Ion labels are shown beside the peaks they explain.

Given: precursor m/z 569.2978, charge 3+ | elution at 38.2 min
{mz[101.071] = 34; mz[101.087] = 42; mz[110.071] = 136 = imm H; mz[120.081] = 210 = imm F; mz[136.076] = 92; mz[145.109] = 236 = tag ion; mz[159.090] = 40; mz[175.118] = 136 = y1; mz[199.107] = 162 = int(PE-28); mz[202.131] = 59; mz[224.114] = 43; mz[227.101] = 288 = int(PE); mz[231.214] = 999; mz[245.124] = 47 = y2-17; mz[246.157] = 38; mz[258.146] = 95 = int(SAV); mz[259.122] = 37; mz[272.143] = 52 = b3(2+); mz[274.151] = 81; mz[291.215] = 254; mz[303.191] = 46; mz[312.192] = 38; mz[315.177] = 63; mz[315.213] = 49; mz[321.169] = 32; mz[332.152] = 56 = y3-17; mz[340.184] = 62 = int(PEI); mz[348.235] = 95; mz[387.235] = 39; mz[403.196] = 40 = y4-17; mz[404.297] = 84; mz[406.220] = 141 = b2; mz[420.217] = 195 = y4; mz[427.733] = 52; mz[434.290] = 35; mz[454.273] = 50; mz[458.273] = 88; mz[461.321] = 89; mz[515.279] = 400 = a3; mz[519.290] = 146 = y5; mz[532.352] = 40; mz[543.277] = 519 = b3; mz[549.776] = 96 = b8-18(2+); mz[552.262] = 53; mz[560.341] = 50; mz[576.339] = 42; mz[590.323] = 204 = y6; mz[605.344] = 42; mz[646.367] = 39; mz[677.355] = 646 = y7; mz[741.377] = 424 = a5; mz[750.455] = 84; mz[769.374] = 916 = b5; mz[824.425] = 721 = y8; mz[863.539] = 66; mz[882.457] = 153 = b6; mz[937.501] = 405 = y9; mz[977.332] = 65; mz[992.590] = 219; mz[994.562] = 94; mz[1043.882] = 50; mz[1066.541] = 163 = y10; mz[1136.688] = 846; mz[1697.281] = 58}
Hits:
  (itraq4)-FNHPEIFSAVASSR, secure
Modifications: an iTRAQ 4-plex tag on the N-terminus
Chemical formula: C74[13C]3H116N21[15N]O22
Theoretical neutral mass: 1704.8706 Da
Precursor mass error: +0.6 ppm
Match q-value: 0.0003
Measured neutral mass: 1704.872 Da
Order not shown by the fragments: F1-N2, A11-S13
Probably co-isolated: (itraq4)-ELAFQLK(itraq4)/2 at m/z 568.85, with y1 291.215, b2 387.235, y2 404.297, b3 458.273, y3 532.352, y5 750.455, y6 863.539

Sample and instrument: Species listed for the study: Triticum aestivum and Triticum turgidum subsp. durum. Experimental condition: material: wholemeal flour (grain); extract: total extractable protein (50% 1-propanol, Tris-HCl, DTT), tryptic peptides; itraq mix: control cultivar (114, 116) and ATI-silenced line (115, 117). The enzyme used for digestion was trypsin. Instrument used: Q Exactive HF.